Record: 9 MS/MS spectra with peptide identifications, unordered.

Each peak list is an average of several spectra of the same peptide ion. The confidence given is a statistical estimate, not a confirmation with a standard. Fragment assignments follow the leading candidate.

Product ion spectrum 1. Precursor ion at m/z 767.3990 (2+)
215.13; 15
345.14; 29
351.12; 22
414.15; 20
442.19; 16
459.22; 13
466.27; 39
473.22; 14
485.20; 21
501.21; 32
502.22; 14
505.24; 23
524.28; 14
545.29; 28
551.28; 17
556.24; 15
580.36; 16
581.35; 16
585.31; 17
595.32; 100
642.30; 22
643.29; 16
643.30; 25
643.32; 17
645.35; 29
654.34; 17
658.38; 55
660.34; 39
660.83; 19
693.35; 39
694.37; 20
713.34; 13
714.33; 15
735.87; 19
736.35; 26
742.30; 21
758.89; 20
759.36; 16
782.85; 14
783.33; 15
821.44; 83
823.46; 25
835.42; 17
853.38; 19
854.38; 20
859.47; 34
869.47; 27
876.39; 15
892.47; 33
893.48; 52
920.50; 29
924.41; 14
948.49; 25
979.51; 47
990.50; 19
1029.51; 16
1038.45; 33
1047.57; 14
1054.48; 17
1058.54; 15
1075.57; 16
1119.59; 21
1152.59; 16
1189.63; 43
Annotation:
y5	545.29
y6	658.38
y7	821.44
y8	892.47
y9	979.51
y11	1189.63
y11++	595.32
b3	345.14
b4	442.19
b6	642.30
b7	713.34
b8	876.39
y10-NH3	1075.57
precursor-NH3++	758.89
internal PLSAYI	645.35
Interpretation: TNEPLSAYILAADR
Assignment confidence: very high
Theoretical neutral mass: 1532.7835 Da
Matched intensity: 35%
Bond coverage: 7 of 13

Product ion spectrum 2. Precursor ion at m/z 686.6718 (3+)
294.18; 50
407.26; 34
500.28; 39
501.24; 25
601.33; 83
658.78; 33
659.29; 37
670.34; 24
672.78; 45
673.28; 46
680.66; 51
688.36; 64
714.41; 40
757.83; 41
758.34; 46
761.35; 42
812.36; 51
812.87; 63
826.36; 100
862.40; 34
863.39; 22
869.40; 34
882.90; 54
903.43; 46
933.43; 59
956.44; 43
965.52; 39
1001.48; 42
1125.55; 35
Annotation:
y2	294.18
y3	407.26
y6	714.41
y9	965.52
y10	1125.55
b4	500.28
b6	761.35
b7	862.40
b8	933.43
b12++	672.78
b14++	757.83
b15++	826.36
b16++	882.90
b17++	956.44
precursor-H2O+++	680.66
b12++ iso1	673.28
b14++ iso1	758.34
b7 iso1	863.39
Interpretation: RTEITC(+57.02)TAC(+57.02)GGHLGHIFK
Assignment confidence: very high
Theoretical neutral mass: 2056.9935 Da
Matched intensity: 62%
Bond coverage: 10 of 17

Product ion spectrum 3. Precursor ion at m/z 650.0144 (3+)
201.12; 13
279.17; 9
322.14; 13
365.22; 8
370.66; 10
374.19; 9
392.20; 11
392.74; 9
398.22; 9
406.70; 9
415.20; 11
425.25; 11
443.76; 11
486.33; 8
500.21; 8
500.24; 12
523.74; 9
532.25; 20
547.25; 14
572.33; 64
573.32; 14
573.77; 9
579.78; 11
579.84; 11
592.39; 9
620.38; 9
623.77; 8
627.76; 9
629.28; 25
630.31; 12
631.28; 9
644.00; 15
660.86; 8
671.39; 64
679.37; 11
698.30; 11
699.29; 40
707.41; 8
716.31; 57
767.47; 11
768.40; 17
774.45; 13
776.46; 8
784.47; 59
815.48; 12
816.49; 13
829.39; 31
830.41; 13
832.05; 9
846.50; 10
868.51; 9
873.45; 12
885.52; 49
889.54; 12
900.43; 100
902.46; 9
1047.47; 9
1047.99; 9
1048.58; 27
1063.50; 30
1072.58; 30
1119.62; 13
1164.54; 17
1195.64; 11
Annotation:
y3	425.25
y4	572.33
y5	671.39
y6	784.47
y6++	392.74
y7	885.52
y8	1048.58
y9	1119.62
b4	500.24
b5	629.28
b6	716.31
b7	829.39
b7++	415.20
b8	900.43
b9	1063.50
b9++	532.25
b10	1164.54
y6-NH3	767.47
y7-NH3	868.51
y14-NH3++	830.41
b6-H2O	698.30
b6-NH3	699.29
b7-NH3++	406.70
b9-NH3++	523.74
b10-H2O++	573.77
b11-H2O++	630.31
precursor-H2O+++	644.00
internal SL	201.12
internal FLH	398.22
y4 iso1	573.32
Interpretation: RDDLESLAYTLVFLHR
Assignment confidence: very high
Theoretical neutral mass: 1947.0214 Da
Matched intensity: 67%
Bond coverage: 10 of 15

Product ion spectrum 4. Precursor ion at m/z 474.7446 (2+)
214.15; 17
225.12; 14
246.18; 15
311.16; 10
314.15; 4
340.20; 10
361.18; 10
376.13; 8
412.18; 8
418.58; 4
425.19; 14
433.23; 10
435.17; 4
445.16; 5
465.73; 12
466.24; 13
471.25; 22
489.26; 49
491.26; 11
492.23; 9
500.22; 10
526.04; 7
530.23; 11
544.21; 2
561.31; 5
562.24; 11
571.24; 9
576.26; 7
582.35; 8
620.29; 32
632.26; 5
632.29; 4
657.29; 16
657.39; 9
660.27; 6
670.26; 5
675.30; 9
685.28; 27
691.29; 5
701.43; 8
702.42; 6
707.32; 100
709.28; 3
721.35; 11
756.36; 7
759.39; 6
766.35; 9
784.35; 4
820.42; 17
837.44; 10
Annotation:
y2	246.18
y4	489.26
y5	620.29
y6	707.32
y7	820.42
y4-H2O	471.25
b2-NH3	225.12
b3-H2O	311.16
b5-H2O	571.24
b6-H2O	685.28
b7-H2O	784.35
a2	214.15
precursor-H2O++	465.73
precursor-NH3++	466.24
Interpretation: QLSMENVK
Assignment confidence: very high
Theoretical neutral mass: 947.4746 Da
Matched intensity: 55%
Bond coverage: 5 of 7

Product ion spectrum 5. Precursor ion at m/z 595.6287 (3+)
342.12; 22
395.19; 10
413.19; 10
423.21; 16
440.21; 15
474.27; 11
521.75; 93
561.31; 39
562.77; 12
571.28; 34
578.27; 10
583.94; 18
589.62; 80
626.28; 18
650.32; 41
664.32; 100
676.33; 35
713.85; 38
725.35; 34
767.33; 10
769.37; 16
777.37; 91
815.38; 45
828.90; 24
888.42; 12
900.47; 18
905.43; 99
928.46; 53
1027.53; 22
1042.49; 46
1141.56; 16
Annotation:
y3	474.27
y4	561.31
y5	676.33
y6	777.37
y7	905.43
y8	1042.49
y8++	521.75
y9	1141.56
y9++	571.28
y10++	664.32
y11++	713.85
y13++	828.90
y9-NH3++	562.77
y12-H2O++	769.37
b3-NH3	342.12
b4-H2O	440.21
b5-H2O	626.28
b6-H2O	725.35
precursor-H2O+++	589.62
internal WVH	423.21
Interpretation: QTEVWVHQTDSWIR
Assignment confidence: very high
Theoretical neutral mass: 1783.8642 Da
Matched intensity: 77%
Bond coverage: 10 of 13

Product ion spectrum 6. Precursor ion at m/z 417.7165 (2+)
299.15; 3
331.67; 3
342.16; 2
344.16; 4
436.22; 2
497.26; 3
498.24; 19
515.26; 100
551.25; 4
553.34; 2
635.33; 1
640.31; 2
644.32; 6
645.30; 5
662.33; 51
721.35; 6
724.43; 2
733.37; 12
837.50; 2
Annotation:
y4	515.26
y5	662.33
y5++	331.67
y6	733.37
y2-NH3	344.16
y4-H2O	497.26
y4-NH3	498.24
y5-NH3	645.30
Interpretation: TAFPGWR
Assignment confidence: very high
Theoretical neutral mass: 833.4184 Da
Matched intensity: 86%
Bond coverage: 3 of 6

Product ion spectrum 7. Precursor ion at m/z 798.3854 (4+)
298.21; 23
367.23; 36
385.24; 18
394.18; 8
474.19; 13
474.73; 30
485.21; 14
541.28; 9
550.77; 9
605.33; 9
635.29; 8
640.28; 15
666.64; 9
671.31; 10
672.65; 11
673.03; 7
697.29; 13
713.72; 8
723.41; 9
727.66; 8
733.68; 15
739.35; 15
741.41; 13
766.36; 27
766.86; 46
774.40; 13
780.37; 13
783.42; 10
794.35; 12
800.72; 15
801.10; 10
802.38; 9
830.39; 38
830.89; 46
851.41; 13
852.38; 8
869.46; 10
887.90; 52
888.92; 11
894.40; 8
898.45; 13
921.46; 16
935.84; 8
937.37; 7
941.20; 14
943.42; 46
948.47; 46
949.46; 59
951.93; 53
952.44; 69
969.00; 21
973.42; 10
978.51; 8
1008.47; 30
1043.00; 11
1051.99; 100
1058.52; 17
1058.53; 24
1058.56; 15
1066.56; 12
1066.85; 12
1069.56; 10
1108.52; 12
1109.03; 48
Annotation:
y6	774.40
y7	921.46
y8	1058.53
y15++	887.90
y16++	951.93
y17++	1008.47
y17+++	672.65
y18++	1051.99
y19++	1108.52
y19+++	739.35
y21+++	800.72
b14++	766.36
b16++	830.39
y16-NH3++	943.42
internal ALL	298.21
internal ALLS	385.24
internal PDNF	474.19
b14++ iso1	766.86
b16++ iso1	830.89
y16++ iso1	952.44
Interpretation: SC(+57.02)C(+57.02)GGIRALLSLQDGAPDNFHFVENWVK
Assignment confidence: high
Theoretical neutral mass: 3189.5124 Da
Matched intensity: 51%
Bond coverage: 11 of 27

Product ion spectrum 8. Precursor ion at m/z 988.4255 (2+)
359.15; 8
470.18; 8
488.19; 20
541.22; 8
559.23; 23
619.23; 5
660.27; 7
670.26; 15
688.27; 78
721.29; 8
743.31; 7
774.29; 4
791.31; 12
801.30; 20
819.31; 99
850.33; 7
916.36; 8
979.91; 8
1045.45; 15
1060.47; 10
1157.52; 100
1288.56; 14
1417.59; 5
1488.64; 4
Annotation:
y7	721.29
y8	850.33
y10	1060.47
y11	1157.52
y12	1288.56
y13	1417.59
y14	1488.64
b4	359.15
b5	488.19
b6	559.23
b7	688.27
b8	819.31
b9	916.36
b5-H2O	470.18
b6-H2O	541.22
b7-H2O	670.26
b8-H2O	801.30
a7	660.27
a8	791.31
precursor-NH3++	979.91
Interpretation: SAEAEAEMPPLEDDAGESK
Assignment confidence: high
Theoretical neutral mass: 1974.8364 Da
Matched intensity: 94%
Bond coverage: 8 of 18

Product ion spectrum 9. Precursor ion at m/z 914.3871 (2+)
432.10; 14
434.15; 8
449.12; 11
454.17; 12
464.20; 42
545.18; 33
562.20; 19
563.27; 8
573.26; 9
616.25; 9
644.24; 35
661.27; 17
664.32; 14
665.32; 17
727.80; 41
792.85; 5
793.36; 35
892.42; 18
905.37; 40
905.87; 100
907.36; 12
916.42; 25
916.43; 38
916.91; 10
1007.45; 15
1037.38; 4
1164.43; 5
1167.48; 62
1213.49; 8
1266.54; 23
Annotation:
y4	464.20
y5	563.27
y6	664.32
y7	793.36
y8	892.42
y9	1007.45
y10	1167.48
y11	1266.54
b3	449.12
b4	562.20
b5	661.27
b9	1164.43
b3-NH3	432.10
b4-NH3	545.18
b5-NH3	644.24
precursor-H2O++	905.37
precursor-NH3++	905.87
internal C(+57.02)C(+57.02)L	434.15
Interpretation: QC(+57.02)C(+57.02)LVC(+57.02)DVETVSSDR
Assignment confidence: very high
Theoretical neutral mass: 1826.7597 Da
Matched intensity: 72%
Bond coverage: 9 of 14

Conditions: Organism of origin: Zea mays. Fragmentation type: CID.